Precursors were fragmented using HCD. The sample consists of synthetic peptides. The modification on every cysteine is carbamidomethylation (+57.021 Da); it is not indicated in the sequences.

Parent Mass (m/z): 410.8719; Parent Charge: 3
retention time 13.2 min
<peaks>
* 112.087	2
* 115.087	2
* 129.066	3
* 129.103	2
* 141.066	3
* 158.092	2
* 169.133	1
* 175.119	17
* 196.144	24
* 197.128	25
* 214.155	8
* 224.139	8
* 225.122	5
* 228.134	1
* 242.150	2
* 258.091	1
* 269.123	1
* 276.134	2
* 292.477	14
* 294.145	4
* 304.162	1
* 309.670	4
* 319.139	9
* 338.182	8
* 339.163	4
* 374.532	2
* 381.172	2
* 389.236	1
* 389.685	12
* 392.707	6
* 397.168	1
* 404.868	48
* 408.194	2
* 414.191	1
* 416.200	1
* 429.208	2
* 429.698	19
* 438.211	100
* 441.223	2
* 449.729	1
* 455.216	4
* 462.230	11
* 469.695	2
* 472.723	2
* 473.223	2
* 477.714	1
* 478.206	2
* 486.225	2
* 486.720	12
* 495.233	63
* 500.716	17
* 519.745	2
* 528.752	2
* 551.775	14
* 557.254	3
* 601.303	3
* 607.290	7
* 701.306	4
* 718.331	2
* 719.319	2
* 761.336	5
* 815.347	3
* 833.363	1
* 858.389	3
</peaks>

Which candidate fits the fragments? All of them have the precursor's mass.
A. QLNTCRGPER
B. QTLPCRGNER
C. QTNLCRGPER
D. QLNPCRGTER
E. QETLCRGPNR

D
How many b and y ions does each candidate match? 7 for A, 4 for B, 4 for C, 10 for D and 3 for E.

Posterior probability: 99%
Fragment matches:
438.211	y7^2
495.233	y8^2
404.868	precursor-H2O^3
429.698	y7-NH3^2
175.119	y1
551.775	y9^2
292.477	y7^3
389.685	y6^2
486.720	y8-NH3^2
462.230	y4
224.139	b2-H2O
338.182	b3-H2O
214.155	a2
761.336	y6-NH3
225.122	b2-NH3
339.163	b3-NH3
309.670	y5^2
701.306	internal PCRGTE
601.303	y5-NH3
858.389	y7-NH3
242.150	b2
112.087	immonium R-NH3
429.208	y7-H2O^2
381.172	y6-NH3^2
158.092	y1-NH3
528.752	b9^2
519.745	b9-H2O^2
486.225	y8-H2O^2
228.134	internal LN
414.191	internal PCR
304.162	y2
258.091	internal PC